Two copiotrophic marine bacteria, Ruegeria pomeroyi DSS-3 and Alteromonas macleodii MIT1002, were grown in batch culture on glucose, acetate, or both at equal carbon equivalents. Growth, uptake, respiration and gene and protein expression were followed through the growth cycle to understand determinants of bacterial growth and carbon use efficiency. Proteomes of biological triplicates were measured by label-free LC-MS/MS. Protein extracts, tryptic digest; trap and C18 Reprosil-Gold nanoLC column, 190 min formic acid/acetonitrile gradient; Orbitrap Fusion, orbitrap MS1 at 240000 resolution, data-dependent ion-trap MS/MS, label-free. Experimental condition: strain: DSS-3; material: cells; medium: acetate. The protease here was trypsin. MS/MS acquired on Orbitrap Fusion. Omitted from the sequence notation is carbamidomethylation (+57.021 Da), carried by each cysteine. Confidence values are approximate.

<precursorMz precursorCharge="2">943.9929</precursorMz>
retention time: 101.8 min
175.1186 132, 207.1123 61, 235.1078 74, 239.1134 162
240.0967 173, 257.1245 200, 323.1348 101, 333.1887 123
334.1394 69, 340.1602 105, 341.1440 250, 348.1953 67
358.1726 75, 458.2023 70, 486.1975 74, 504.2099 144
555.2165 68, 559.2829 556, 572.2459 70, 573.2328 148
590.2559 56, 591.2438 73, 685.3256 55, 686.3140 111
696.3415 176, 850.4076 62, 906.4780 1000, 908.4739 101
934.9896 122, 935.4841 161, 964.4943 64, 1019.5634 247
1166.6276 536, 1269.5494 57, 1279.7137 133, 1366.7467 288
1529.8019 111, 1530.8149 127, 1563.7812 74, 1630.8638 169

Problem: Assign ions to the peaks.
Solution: 175.1186 [y(1) +R], 333.1887 [y(3) +TG], 559.2829 [y(5) +PE], 696.3415 [y(6) +H], 906.4780 [y(8) +PI], 1019.5634 [y(9) +L], 1166.6276 [y(10) +F], 1279.7137 [y(11) +I], 1366.7467 [y(12) +S], 1529.8019 [y(13) +Y], 1630.8638 [y(14) +T], 257.1245 [b(2) +QQ], 358.1726 [b(3) +T], 239.1134 [b(2)-H2O], 240.0967 [b(2)-NH3], 340.1602 [b(3)-H2O], 341.1440 [b(3)-NH3], 504.2099 [b(4)-NH3], 590.2559 [b(5)-H2O], 591.2438 [b(5)-NH3], 850.4076 [b(7)-H2O], 934.9896 [precursor-H2O(2+)], 935.4841 [precursor-NH3(2+)], 1530.8149 [y(13) M+1]

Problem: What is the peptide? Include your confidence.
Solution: QQTYSIFLPIHPETGR
Match confidence: 99%

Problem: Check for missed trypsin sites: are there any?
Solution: None were missed.

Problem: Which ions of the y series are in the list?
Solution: y1, y3, y5, y6, y8, y9, y10, y11, y12, y13 and y14.

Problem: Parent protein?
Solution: Lysine--tRNA ligase (lysS, Q5LW87, Ruegeria pomeroyi), residues 204 to 219.